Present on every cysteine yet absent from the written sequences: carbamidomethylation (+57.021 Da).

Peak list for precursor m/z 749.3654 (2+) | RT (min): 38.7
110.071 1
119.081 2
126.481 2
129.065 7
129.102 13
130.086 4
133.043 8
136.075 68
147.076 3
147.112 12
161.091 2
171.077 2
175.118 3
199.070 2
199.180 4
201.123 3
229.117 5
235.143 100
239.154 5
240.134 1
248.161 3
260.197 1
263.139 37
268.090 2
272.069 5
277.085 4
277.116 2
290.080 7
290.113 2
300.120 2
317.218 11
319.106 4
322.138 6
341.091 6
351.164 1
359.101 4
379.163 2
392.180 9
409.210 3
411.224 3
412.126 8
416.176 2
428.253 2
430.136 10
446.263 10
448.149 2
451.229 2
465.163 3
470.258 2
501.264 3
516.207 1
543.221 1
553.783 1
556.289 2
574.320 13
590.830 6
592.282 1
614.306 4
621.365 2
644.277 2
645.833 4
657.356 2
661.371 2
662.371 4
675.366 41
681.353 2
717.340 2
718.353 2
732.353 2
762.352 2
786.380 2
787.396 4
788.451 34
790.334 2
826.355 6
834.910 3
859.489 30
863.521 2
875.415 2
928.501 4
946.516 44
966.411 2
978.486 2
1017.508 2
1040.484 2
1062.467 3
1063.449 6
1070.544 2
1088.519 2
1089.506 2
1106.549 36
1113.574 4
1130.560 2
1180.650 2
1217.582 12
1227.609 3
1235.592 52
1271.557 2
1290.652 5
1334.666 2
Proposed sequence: YVECSALTQEGLK
Assignment confidence: 0.99
Theoretical neutral mass: 1496.7181 Da
Precursor error: -1.2 ppm
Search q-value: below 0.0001
Source protein: Cell division control protein 42 homolog (SMACR_02216, A0A8S8ZPY8)
Species: Sordaria macrospora
Neutral mass: 1496.716 Da
Explained peaks: y1-H2O (129.102); y1-NH3 (130.086); imm. C(cam) (133.043); imm. Y (136.075); y1 (147.112); internal VE-CO (201.123); internal VE (229.117); a2 (235.143); y2 (260.197); b2 (263.139); internal EC-H2O (272.069); internal EC (290.080); y3 (317.218); internal CSA (319.106); b3 (392.180); internal TQEG (416.176); y4-H2O (428.253); y4 (446.263); internal ECSA (448.149); y10 2+ (553.783); y5 (574.320); y6-H2O (657.356); y6 (675.366); y7 (788.451); y8 (859.489); y9-H2O (928.501); y9 (946.516); y10 (1106.549); y11-H2O (1217.582); y11 (1235.592); y12 (1334.666)

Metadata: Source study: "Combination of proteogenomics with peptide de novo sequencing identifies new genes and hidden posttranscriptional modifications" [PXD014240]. The sample comes from Sordaria macrospora. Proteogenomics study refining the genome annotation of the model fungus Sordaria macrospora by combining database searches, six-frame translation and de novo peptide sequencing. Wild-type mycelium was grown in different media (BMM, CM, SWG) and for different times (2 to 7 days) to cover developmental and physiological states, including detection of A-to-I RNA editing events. Sample details: strain: R19027 (wild type); genotype: wild type; genome: PRJNA391581; material: mycelium; time: 7 days; medium: BMM liquid medium; method: trypsin digestion, pH 8. The protease here was trypsin.